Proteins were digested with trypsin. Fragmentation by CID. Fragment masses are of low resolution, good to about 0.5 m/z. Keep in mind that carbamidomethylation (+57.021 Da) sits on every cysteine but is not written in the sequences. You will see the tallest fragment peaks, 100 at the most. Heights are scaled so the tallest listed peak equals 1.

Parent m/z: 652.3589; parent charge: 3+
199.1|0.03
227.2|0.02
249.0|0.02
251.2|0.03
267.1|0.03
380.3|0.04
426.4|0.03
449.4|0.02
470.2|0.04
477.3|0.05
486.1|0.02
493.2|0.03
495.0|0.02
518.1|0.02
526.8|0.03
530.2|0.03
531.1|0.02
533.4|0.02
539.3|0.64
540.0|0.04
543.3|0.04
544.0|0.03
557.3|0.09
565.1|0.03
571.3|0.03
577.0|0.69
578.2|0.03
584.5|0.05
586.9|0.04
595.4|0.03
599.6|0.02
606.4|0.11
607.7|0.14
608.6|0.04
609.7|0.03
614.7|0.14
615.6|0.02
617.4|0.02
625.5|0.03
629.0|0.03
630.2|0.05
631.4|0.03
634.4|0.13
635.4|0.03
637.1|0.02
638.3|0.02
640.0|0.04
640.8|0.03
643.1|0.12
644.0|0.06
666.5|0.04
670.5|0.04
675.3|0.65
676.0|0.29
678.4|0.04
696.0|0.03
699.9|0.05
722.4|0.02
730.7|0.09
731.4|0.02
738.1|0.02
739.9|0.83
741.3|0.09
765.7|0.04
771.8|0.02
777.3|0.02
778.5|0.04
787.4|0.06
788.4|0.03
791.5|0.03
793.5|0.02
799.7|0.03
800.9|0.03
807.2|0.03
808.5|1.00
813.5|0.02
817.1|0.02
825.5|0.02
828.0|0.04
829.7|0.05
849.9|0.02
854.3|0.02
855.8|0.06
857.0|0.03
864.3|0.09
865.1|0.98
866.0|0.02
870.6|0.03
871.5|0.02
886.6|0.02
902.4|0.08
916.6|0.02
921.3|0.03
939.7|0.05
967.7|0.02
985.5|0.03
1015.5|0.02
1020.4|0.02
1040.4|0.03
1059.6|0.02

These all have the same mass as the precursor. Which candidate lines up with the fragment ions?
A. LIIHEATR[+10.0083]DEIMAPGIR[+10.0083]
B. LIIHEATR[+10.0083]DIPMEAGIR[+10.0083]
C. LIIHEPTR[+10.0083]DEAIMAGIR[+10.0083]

LIIHEPTR[+10.0083]DEAIMAGIR[+10.0083], option C. b and y ions matched in the spectrum: 14 for A, 18 for B and 23 for C.

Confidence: 99%
Marked peaks: 808.5 [y14^2] | 865.1 [y15^2] | 739.9 [y13^2] | 675.3 [y12^2] | 539.3 [y5-H2O or y14^3] | 614.7 [y16^3] | 607.7 [b10^2] | 634.4 [b11-H2O^2] | 643.1 [b11^2] | 606.4 [b5] | 741.3 [y7] | 730.7 [y13-H2O^2] | 557.3 [y5] | 477.3 [b4] | 426.4 [y4] | 870.6 [y8] | 985.5 [y9] | 227.2 [b2]